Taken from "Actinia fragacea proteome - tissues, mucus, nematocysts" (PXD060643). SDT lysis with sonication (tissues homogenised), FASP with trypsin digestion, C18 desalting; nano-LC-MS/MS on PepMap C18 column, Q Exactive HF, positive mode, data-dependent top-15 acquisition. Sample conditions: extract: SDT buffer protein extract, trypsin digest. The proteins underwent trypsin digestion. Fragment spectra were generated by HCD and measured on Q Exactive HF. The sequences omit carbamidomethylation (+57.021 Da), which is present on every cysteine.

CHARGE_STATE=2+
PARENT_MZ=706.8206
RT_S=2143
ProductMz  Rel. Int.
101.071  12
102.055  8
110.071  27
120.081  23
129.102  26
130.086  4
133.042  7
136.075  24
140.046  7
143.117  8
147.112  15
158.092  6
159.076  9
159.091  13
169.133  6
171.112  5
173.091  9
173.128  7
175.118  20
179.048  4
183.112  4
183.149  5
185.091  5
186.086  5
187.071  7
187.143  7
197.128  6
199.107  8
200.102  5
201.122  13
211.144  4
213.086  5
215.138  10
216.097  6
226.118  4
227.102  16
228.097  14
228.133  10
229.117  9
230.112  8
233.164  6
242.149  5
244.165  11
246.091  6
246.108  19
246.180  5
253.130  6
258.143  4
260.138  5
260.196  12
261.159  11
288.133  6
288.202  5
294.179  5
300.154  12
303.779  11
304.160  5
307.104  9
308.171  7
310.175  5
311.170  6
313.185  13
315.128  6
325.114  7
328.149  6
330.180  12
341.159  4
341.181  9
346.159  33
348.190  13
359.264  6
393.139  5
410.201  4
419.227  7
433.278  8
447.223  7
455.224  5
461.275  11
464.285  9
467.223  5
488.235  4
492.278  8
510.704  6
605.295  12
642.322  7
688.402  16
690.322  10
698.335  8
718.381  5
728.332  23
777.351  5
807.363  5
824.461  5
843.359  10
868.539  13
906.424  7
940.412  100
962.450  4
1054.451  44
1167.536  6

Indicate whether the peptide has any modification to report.
No modification to report.

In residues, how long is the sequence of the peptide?
Residue count: 12.

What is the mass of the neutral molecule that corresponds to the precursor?
From (m/z − 1.00728) × 2 we get 1411.627 Da.

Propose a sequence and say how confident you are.
SGTINPDFNYER (prob. 99%)

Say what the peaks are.
imm(E) 102.06, imm(F) 120.08, imm(Y) 136.08, y1-NH3 158.09, y1 175.12, b3-H2O 228.10, b3 246.11, y2 304.16, b4-H2O 341.18, b5-H2O 455.22, y3 467.22, y5 728.33, y6 843.36, y7 940.41, y8 1054.45, y9 1167.54

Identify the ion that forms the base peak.
m/z 940.412 corresponds to y7, i.e. the last 7 residues (PDFNYER), charge 1+.

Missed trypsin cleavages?
Zero missed sites.

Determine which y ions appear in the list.
y1, y2, y3, y5, y6, y7, y8 and y9.